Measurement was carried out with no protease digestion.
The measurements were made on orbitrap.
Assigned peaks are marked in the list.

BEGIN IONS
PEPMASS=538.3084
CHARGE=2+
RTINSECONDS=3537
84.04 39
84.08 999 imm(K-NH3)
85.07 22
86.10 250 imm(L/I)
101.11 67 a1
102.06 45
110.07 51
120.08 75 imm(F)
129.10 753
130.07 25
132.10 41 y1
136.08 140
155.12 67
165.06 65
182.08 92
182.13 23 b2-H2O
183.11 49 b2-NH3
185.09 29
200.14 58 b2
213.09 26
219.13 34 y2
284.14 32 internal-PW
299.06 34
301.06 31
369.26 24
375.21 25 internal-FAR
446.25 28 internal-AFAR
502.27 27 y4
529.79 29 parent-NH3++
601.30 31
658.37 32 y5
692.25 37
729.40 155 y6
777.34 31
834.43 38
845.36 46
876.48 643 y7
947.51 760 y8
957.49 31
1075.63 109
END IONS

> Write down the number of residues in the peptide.
9 residues.

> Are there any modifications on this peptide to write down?
Negative.

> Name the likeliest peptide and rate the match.
KAFARPWSL - almost certain

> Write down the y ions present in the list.
y1, y2, y4, y5, y6, y7 and y8.